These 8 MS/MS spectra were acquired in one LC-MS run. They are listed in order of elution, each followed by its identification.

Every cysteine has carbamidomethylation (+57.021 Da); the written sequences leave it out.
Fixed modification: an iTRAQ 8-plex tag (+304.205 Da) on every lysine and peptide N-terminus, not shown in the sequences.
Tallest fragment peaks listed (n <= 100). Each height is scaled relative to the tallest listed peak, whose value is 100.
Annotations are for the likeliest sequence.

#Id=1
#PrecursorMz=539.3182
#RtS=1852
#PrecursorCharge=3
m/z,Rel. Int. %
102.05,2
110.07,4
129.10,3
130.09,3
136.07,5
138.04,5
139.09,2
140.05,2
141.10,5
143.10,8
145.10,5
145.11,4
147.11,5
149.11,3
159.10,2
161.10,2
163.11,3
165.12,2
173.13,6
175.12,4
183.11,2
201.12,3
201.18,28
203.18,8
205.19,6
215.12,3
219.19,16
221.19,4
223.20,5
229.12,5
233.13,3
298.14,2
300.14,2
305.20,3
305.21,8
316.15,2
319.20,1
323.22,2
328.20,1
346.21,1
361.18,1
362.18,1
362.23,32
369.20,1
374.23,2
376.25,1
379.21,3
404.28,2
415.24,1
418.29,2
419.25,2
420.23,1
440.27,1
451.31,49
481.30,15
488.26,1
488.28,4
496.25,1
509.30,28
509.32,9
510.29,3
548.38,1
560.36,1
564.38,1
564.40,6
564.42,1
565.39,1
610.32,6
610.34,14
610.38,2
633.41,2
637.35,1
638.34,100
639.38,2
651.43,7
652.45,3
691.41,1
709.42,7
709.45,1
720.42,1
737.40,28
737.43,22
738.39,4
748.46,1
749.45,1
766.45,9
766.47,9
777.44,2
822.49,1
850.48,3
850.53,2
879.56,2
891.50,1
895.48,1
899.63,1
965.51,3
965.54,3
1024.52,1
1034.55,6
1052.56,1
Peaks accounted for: [(451.31, "y(1) +K"), (564.40, "y(2) +I"), (651.43, "y(3) +S"), (766.47, "y(4) +D"), (879.56, "y(5) +I"), (440.27, "y(5)^2+"), (362.23, "b(1) +G"), (509.30, "b(2) +F"), (638.34, "b(3) +E"), (737.40, "b(4) +V"), (850.48, "b(5) +I"), (965.51, "b(6) +D"), (1052.56, "b(7) +S"), (633.41, "y(3)-18"), (748.46, "y(4)-18"), (749.45, "y(4)-17"), (1034.55, "b(7)-18"), (481.30, "a(2)"), (610.34, "a(3)"), (173.13, "SI-28 internal"), (183.11, "SI-18 internal"), (201.12, "SI internal"), (229.12, "EV internal"), (102.05, "Imm-E"), (305.21, "tag ion")]
Top hit: GFEVIDSIK (prob. 99%)
Calculated monoisotopic mass: 1614.9442 Da
Intensity explained: 56%
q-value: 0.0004
Neutral mass: 1614.933 Da

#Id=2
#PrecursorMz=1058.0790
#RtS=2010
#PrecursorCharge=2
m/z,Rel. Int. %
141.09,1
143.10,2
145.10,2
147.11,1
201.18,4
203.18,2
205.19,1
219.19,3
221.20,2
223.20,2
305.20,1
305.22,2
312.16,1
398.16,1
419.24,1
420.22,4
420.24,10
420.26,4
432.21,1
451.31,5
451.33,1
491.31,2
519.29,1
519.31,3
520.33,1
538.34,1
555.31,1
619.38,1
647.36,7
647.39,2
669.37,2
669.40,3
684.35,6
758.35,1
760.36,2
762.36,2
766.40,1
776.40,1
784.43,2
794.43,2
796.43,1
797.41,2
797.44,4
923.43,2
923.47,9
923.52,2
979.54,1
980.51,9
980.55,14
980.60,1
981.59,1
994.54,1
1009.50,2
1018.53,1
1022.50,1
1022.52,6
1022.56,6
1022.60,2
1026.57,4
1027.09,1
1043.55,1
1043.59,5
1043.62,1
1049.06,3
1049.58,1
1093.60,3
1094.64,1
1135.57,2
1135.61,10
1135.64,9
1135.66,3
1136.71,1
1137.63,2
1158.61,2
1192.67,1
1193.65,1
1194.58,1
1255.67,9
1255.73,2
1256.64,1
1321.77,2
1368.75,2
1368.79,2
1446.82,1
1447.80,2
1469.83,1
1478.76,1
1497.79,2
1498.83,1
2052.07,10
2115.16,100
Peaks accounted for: [(451.31, "y(1) +K"), (538.34, "y(2) +S"), (669.40, "y(3) +M"), (784.43, "y(4) +D"), (980.55, "y(6) +PV"), (1093.60, "y(7) +I"), (1192.67, "y(8) +V"), (420.24, "b(1) +D"), (519.31, "b(2) +V"), (647.36, "b(3) +Q"), (794.43, "b(4) +F"), (923.47, "b(5) +E"), (1022.56, "b(6) +V"), (1135.64, "b(7) +I"), (520.33, "y(2)-18"), (766.40, "y(4)-18"), (776.40, "b(4)-18"), (491.31, "a(2)"), (619.38, "a(3)"), (1049.06, "parent-18^2+"), (1049.58, "parent-17^2+"), (2115.16, "parent"), (312.16, "PVD internal")]
Top hit: DVQFEVIPVDMSK (prob. 99%)
Calculated monoisotopic mass: 2114.1543 Da
Intensity explained: 53%
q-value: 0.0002
Source protein: glutathione transferase (GST, C7F8A3)
Location: 26-38
Neutral mass: 2114.143 Da

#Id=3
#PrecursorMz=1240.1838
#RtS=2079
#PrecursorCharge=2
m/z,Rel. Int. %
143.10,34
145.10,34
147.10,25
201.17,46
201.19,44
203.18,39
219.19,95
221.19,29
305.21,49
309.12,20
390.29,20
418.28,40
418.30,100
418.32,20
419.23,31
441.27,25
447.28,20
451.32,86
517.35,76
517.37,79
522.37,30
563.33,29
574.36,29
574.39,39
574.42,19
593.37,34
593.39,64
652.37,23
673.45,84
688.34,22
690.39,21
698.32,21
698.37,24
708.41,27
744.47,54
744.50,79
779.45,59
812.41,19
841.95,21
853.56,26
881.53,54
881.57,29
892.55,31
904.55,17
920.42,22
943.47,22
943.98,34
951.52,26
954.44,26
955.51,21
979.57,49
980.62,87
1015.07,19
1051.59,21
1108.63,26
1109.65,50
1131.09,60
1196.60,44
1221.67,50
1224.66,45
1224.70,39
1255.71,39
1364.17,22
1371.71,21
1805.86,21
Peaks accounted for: [(451.32, "y(1) +K"), (593.39, "y(3) +AA"), (708.41, "y(4) +D"), (779.45, "y(5) +A"), (892.55, "y(6) +I"), (979.57, "y(7) +S"), (1108.63, "y(8) +E"), (1255.71, "y(9) +F"), (418.30, "b(1) +I"), (517.37, "b(2) +V"), (574.39, "b(3) +G"), (673.45, "b(4) +V"), (744.50, "b(5) +A"), (881.53, "b(6) +H"), (980.62, "b(7) +V"), (1109.65, "b(8) +E"), (1224.70, "b(9) +D"), (943.98, "b(15)^2+"), (841.95, "b(13)-18^2+"), (853.56, "a(6)"), (305.21, "tag ion")]
Top hit: IVGVAHVEDFESIADAAK (prob. 99%)
Calculated monoisotopic mass: 2478.3580 Da
Intensity explained: 45%
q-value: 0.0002
Neutral mass: 2478.353 Da

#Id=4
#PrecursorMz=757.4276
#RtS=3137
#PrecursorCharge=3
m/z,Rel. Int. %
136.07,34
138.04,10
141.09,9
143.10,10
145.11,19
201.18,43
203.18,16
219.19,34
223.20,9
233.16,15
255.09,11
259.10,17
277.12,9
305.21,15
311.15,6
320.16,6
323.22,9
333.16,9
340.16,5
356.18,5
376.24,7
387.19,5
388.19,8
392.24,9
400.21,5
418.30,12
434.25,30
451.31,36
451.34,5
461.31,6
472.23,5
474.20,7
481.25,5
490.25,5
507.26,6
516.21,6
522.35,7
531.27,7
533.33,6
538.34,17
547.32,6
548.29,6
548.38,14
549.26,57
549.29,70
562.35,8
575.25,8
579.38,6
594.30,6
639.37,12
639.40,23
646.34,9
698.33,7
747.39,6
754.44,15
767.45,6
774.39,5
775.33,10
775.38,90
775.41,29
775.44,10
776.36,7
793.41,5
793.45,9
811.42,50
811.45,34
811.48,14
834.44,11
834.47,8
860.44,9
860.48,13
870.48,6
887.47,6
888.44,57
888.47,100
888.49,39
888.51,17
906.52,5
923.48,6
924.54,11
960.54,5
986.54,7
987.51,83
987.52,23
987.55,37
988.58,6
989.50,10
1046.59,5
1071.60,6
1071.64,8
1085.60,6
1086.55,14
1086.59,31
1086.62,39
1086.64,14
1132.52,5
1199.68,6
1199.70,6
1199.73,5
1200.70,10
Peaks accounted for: [(451.31, "y(1) +K"), (538.34, "y(2) +S"), (639.40, "y(3) +T"), (811.45, "y(5) +GD"), (924.54, "y(6) +L"), (1071.60, "y(7) +F"), (434.25, "b(1) +E"), (549.29, "b(2) +D"), (646.34, "b(3) +P"), (775.38, "b(4) +E"), (888.47, "b(5) +L"), (987.52, "b(6) +V"), (1086.59, "b(7) +V"), (1199.68, "b(8) +L"), (793.45, "y(5)-18"), (906.52, "y(6)-18"), (531.27, "b(2)-18"), (387.19, "LGDT internal"), (305.21, "tag ion")]
Top hit: EDPELVVLFLGDTSK (prob. 99%)
Calculated monoisotopic mass: 2269.2667 Da
Intensity explained: 33%
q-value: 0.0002
Neutral mass: 2269.261 Da

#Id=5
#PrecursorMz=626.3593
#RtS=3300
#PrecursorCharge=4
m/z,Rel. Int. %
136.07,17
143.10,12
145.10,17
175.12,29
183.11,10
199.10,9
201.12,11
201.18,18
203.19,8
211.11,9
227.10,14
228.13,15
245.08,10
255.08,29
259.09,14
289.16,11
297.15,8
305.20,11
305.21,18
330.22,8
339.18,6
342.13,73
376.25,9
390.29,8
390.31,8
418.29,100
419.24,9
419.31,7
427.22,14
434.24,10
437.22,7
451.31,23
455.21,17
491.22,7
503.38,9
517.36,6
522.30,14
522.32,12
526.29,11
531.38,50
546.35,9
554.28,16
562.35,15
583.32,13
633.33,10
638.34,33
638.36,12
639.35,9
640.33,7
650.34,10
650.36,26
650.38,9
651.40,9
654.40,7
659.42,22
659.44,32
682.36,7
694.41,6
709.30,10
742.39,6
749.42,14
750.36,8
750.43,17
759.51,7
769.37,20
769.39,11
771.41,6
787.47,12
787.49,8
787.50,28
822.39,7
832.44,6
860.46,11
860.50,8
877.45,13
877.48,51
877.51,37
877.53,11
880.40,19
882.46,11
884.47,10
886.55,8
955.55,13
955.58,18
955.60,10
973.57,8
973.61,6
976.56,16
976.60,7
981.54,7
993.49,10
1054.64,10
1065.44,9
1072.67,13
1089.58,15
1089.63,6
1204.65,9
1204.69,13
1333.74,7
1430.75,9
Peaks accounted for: [(175.12, "y(1) +R"), (522.30, "y(4) +AYL"), (650.36, "y(5) +Q"), (749.42, "y(6) +V"), (877.48, "y(7) +Q"), (976.56, "y(8) +V"), (1089.63, "y(9) +L"), (1204.65, "y(10) +D"), (1333.74, "y(11) +E"), (1430.75, "y(12) +P"), (418.29, "b(1) +I"), (531.38, "b(2) +L"), (659.44, "b(3) +Q"), (787.50, "b(4) +Q"), (886.55, "b(5) +V"), (973.61, "b(6) +S"), (1072.67, "b(7) +V"), (434.24, "y(3)-17"), (633.33, "y(5)-17"), (860.46, "y(7)-17"), (955.58, "b(6)-18"), (1054.64, "b(7)-18"), (390.31, "a(1)"), (503.38, "a(2)"), (342.13, "PED internal"), (455.21, "PEDL internal"), (554.28, "PEDLV internal"), (136.07, "Imm-Y")]
Top hit: ILQQVSVPEDLVQVQAYLR (prob. 99%)
Calculated monoisotopic mass: 2501.4160 Da
Intensity explained: 42%
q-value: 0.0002
Source protein: Uncharacterized protein (Ahy_B03g062802, A0A444ZVR5)
Location: 215-233
Neutral mass: 2501.408 Da

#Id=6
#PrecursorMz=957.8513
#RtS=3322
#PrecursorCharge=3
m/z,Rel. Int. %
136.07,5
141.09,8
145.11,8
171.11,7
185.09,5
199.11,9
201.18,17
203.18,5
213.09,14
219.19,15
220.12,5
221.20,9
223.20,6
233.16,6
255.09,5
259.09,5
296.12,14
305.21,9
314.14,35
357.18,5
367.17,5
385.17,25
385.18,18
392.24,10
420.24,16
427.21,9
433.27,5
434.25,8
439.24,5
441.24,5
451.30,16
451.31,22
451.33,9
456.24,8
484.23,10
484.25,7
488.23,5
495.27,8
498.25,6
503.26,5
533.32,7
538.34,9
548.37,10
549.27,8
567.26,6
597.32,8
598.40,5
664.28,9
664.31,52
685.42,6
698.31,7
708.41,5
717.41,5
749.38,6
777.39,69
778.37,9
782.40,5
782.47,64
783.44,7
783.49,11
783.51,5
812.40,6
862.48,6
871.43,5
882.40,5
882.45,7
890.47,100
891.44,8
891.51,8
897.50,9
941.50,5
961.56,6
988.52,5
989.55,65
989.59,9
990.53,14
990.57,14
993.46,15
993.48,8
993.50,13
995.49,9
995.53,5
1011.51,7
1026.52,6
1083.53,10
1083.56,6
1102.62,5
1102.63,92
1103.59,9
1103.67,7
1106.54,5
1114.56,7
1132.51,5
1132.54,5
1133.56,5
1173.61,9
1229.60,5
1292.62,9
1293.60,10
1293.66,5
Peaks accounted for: [(451.31, "y(1) +K"), (685.42, "y(3) +SF"), (782.47, "y(4) +P"), (897.50, "y(5) +D"), (1026.52, "y(6) +E"), (1173.61, "y(7) +F"), (420.24, "b(1) +D"), (549.27, "b(2) +E"), (664.31, "b(3) +D"), (777.39, "b(4) +L"), (890.47, "b(5) +L"), (989.55, "b(6) +V"), (1102.63, "b(7) +L"), (392.24, "a(1)"), (862.48, "a(5)"), (171.11, "AV internal"), (213.09, "DP internal"), (296.12, "PTD-18 internal"), (314.14, "PTD internal"), (597.32, "PTDAVL internal"), (305.21, "tag ion")]
Top hit: DEDLLVLPTDAVLFEDPSFK (prob. 99%)
Calculated monoisotopic mass: 2870.5415 Da
Intensity explained: 50%
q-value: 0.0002
Neutral mass: 2870.532 Da

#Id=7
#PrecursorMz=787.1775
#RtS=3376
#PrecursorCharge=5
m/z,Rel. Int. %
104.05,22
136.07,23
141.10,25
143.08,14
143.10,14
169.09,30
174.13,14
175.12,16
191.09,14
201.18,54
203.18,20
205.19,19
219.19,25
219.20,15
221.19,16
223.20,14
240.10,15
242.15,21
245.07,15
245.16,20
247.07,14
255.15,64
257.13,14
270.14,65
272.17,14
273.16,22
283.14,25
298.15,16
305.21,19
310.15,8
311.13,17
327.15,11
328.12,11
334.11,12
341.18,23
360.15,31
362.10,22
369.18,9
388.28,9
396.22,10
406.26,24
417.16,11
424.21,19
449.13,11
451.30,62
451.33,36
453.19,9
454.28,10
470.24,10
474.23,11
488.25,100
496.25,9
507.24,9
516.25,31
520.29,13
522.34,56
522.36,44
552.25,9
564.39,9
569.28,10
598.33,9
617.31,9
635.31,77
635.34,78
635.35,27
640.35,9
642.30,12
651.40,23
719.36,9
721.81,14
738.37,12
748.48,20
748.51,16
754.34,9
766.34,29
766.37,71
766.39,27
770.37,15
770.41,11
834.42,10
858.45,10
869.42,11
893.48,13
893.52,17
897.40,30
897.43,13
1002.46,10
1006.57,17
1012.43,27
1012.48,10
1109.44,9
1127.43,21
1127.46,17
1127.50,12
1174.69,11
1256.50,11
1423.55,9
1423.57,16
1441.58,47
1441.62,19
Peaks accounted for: [(451.33, "y(1) +K"), (522.36, "y(2) +A"), (651.40, "y(3) +E"), (893.48, "y(5) +NQ"), (1006.57, "y(6) +I"), (1174.69, "y(8) +PA"), (406.26, "b(1) +T"), (520.29, "b(2) +N"), (635.34, "b(3) +D"), (766.37, "b(4) +M"), (897.40, "b(5) +M"), (1012.43, "b(6) +D"), (1127.46, "b(7) +D"), (1256.50, "b(8) +E"), (1441.58, "b(10) +NA"), (1109.44, "b(7)-18"), (1423.57, "b(10)-18"), (738.37, "a(4)"), (869.42, "a(5)"), (334.11, "SMD internal"), (362.10, "MDD internal"), (396.22, "PAIN internal"), (104.05, "Imm-M"), (305.21, "tag ion")]
Top hit: TNDMMDDENALLQQALAMSMDDPAINQEAK (prob. 99%)
Calculated monoisotopic mass: 3930.8569 Da
Intensity explained: 28%
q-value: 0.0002
Source protein: 26S proteasome non-ATPase regulatory subunit 4 homolog (Ahy_A01g003961, A0A445EUE2)
Location: 286-315
Neutral mass: 3930.851 Da

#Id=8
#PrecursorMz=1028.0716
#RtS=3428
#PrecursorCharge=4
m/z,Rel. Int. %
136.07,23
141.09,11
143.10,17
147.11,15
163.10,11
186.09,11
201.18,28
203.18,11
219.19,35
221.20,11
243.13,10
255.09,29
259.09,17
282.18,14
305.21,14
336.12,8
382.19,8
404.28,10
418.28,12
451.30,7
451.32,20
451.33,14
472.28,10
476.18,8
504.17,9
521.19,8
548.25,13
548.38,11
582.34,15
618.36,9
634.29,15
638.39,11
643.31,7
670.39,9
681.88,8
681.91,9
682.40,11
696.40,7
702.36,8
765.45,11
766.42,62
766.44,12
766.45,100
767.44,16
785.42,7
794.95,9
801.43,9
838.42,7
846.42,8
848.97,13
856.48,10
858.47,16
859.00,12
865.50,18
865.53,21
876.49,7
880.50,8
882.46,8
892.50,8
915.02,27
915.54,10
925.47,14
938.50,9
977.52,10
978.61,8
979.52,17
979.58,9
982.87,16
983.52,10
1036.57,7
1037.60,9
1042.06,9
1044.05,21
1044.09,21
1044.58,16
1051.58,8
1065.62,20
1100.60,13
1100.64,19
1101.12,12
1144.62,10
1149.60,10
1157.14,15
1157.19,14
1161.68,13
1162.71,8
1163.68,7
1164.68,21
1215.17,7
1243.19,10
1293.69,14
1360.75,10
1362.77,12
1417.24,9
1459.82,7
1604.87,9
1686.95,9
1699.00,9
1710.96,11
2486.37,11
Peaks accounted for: [(451.32, "y(1) +K"), (582.34, "y(2) +M"), (766.44, "y(4) +PS"), (865.50, "y(5) +V"), (1065.62, "y(7) +SL"), (1164.68, "y(8) +V"), (696.40, "y(10)^2+ +NL"), (638.39, "b(5)^2+"), (1362.77, "b(6) +S"), (681.88, "b(6)^2+"), (1459.82, "b(7) +P"), (858.47, "b(9)^2+ +QQ"), (915.02, "b(10)^2+ +I"), (979.52, "b(11)^2+ +E"), (1044.05, "b(12)^2+ +E"), (1100.60, "b(13)^2+ +L"), (1157.14, "b(14)^2+ +I"), (136.07, "Imm-Y"), (305.21, "tag ion")]
Top hit: FKYDISPQQIEELINGYANLVSLVPSMK (prob. 99%)
Calculated monoisotopic mass: 4108.2687 Da
Intensity explained: 22%
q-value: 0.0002
Source protein: Stress-response A/B barrel domain-containing protein (Ahy_B01g055425, A0A445AW55)
Location: 16-43
Neutral mass: 4108.257 Da

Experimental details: organism=Arachis hypogaea. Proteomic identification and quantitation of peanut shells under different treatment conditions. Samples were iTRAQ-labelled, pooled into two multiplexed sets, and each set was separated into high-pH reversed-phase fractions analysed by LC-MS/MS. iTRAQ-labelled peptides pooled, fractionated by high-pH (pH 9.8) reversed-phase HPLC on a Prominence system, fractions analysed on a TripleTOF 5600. Experimental condition: run type: fraction series; material: shell; extract: high-pH reversed-phase peptide fraction; itraq channels: mixed treatment conditions. Protease: trypsin. Tandem mass spectra were obtained on TripleTOF 5600.